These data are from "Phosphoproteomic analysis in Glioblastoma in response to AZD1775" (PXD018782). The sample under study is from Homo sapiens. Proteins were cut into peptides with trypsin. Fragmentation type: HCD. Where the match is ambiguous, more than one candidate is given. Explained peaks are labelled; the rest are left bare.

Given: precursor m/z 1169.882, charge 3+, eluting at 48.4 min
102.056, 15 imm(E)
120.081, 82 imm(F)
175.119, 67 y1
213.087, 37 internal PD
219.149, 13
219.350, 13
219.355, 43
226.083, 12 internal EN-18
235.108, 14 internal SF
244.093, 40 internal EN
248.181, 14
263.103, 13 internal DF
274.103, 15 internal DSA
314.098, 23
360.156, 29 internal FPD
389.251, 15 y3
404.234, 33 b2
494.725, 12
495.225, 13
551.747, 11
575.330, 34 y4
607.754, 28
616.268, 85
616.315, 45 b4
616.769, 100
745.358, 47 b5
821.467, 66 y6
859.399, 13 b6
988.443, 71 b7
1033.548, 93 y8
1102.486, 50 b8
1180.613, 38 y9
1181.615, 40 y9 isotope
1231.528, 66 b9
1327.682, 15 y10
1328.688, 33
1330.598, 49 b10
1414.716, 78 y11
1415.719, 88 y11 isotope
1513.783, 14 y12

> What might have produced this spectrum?
[+229.1629]-SSPDENENEVEDSADFVSFFPDFVWTLR
Estimated confidence: 99%